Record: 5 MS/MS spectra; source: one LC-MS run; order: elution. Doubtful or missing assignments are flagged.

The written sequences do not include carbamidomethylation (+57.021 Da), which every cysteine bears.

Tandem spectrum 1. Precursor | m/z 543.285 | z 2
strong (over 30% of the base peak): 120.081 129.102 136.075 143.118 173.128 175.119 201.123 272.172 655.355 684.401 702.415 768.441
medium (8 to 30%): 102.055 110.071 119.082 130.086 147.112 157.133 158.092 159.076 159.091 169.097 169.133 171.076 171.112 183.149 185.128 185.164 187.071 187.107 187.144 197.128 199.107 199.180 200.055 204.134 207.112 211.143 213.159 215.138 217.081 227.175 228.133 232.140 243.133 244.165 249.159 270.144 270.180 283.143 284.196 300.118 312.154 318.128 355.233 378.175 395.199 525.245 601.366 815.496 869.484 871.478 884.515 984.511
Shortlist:
#1 TN[Deamidated]TILFYGR - high, 98%
Mods: deamidation on N2
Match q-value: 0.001
Taxon: Homo sapiens
Annotated peaks: y1+ at 175.12 | y2+ at 232.14 | y3+ at 395.20 | y5+ at 655.36 | y6+ at 768.44 | y7+ at 869.48 | y8+ at 984.51 | b2+ at 217.08 | b3+ at 318.13 | y1-NH3+ at 158.09 | y3-NH3+ at 378.18 | y4-NH3+ at 525.25 | b2-NH3+ at 200.06 | b3-H2O+ at 300.12 | immonium F at 120.08 | immonium Y at 136.08

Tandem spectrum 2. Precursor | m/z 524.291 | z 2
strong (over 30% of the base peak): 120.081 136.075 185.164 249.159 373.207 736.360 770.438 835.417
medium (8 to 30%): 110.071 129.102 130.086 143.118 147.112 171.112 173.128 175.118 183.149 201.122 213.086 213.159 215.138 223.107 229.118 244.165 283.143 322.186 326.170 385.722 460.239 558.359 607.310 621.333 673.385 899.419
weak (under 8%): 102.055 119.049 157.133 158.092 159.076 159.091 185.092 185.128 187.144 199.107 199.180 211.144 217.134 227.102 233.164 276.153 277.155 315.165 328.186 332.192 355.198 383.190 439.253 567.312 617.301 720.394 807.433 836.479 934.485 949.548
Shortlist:
#1 LVDLFSPEK - high, 99%
Mods: none
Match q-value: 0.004
Taxon: Homo sapiens
Specificity: one end was not made by the enzyme
Annotated peaks: y1+ at 147.11 | y2+ at 276.15 | y3+ at 373.21 | y4+ at 460.24 | y5+ at 607.31 | y6+ at 720.39 | y7+ at 835.42 | y8+ at 934.49 | b2+ at 213.16 | b3+ at 328.19 | y1-H2O+ at 129.10 | y1-NH3+ at 130.09 | y3-H2O+ at 355.20 | a2+ at 185.16 | immonium E at 102.06 | immonium F at 120.08

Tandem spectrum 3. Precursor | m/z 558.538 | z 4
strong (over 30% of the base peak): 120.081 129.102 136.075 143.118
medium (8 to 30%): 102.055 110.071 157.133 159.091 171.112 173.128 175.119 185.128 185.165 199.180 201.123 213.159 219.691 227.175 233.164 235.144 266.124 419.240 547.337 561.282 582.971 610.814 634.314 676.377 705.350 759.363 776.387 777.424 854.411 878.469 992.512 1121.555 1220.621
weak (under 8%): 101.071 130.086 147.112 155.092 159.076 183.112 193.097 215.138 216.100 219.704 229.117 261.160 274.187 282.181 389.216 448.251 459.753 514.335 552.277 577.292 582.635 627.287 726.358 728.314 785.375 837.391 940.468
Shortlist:
#1 GIWEHQFLVQ[Deamidated]NTTEKPFR - fairly high, 95%
Mods: deamidation on Q10
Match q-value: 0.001
Taxon: Homo sapiens
Annotated peaks: y1+ at 175.12 | y3+ at 419.24 | y4+ at 547.34 | y5+ at 676.38 | y6+ at 777.42 | y6++ at 389.22 | y7+ at 878.47 | y8+ at 992.51 | y9+ at 1121.56 | y9++ at 561.28 | y10+ at 1220.62 | y10++ at 610.81 | y14+++ at 582.64 | b2+ at 171.11 | y9-H2O++ at 552.28 | a2+ at 143.12 | int LV-CO at 185.17 | int VQ[Deamidated]-CO at 201.12 | int LV at 213.16 | int NT at 216.10 | int VQ[Deamidated] at 229.12 | int FL-CO at 233.16 | int FL at 261.16 | int HQ at 266.12 | immonium Q at 101.07 | immonium E at 102.06 | immonium H at 110.07 | immonium F at 120.08 | immonium W at 159.09 | y14+++ M+1 at 582.97

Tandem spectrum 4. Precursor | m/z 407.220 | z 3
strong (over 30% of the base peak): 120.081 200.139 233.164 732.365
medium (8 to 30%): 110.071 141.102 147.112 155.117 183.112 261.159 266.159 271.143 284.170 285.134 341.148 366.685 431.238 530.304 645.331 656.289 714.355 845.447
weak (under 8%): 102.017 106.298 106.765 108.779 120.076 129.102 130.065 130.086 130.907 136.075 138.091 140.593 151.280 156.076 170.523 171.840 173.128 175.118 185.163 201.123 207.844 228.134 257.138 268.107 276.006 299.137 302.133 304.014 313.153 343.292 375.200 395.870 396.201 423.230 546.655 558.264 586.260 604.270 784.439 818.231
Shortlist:
#1 NLFLSN[Deamidated]VFHK - high, 99%
Mods: deamidation on N6
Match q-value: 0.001
Taxon: Homo sapiens
Annotated peaks: y1+ at 147.11 | y2+ at 284.17 | y3+ at 431.24 | y4+ at 530.30 | y5+ at 645.33 | y6+ at 732.37 | y6++ at 366.69 | y7+ at 845.45 | y7++ at 423.23 | b2+ at 228.13 | b3+ at 375.20 | y1-H2O+ at 129.10 | y1-NH3+ at 130.09 | y2-H2O+ at 266.16 | y6-H2O+ at 714.36 | a2+ at 200.14 | int LS-CO at 173.13 | int LS-H2O at 183.11 | int LS at 201.12 | int LF-CO at 233.16 | int FH-CO at 257.14 | int LF at 261.16 | int FH at 285.13 | int SN[Deamidated]V at 302.13 | immonium H at 110.07 | immonium F at 120.08

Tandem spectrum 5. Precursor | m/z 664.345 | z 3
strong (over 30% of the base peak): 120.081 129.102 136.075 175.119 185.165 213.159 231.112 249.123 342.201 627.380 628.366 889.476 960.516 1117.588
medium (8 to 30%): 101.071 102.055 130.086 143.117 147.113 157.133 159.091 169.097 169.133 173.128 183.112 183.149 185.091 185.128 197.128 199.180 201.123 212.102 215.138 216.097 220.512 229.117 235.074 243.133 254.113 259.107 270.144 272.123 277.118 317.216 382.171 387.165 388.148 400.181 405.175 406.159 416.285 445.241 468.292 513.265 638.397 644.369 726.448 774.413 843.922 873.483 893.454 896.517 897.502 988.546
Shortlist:
#1 EFQLPSSQ[Deamidated]ISM[Oxidation]VPNVGLK - medium, 65%
#2 EFQ[Deamidated]LPSSQISM[Oxidation]VPNVGLK - very low, 25%
Localization is not certain.
Taxon: Homo sapiens
Annotated peaks (first sequence): y1+ at 147.11 | y3+ at 317.22 | y4+ at 416.29 | y6+ at 627.38 | y7+ at 726.45 | y8+ at 873.48 | y9+ at 960.52 | b2+ at 277.12 | b3+ at 405.18 | y1-H2O+ at 129.10 | y1-NH3+ at 130.09 | y9-CH4SO+ at 896.52 | b2-H2O+ at 259.11 | b3-H2O+ at 387.17 | b3-NH3+ at 388.15 | a1+ at 102.06 | a2+ at 249.12 | int PSS-H2O at 254.11 | int PSS at 272.12 | immonium Q at 101.07 | immonium F at 120.08

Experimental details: This one is from Homo sapiens. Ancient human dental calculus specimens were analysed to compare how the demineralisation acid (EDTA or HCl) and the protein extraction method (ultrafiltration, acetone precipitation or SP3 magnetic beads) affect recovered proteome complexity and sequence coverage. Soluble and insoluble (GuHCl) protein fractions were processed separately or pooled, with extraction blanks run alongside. Calculus prewashed and demineralised in EDTA or HCl; pellet extracted with GuHCl; soluble/insoluble fractions processed by 3 kDa ultrafiltration, acetone precipitation or SP3 beads; reduced, alkylated, trypsin digested, C18 zip-tip desalted; LC-MS/MS on Orbitrap Elite or Q Exactive. The sample: material: ancient dental calculus. The peptides come from proteins digested with trypsin.